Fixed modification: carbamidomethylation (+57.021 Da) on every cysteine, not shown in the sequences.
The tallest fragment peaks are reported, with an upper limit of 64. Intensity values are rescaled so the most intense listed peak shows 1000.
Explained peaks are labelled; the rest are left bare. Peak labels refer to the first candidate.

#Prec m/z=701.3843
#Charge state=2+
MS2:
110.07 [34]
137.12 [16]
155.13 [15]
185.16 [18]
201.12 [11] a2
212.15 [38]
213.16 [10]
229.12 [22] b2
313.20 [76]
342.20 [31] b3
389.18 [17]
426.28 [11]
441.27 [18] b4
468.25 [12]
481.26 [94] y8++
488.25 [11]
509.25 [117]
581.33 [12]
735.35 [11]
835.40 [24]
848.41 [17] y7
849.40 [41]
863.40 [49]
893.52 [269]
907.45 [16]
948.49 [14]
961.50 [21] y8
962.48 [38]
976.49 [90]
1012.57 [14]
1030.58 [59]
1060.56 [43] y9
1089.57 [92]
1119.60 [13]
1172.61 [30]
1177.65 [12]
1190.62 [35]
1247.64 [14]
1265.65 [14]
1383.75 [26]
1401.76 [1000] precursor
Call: DIIVIGNDITYR(+10.01) [about even]
Observed mass: 1400.754 Da

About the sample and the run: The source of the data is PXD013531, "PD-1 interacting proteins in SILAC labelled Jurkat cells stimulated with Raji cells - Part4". The sample was taken from Homo sapiens. Cleaved with trypsin. Mass spectrometer used: Orbitrap Fusion Lumos. Fragments with a clear isotope pattern were recalculated as singly charged ions.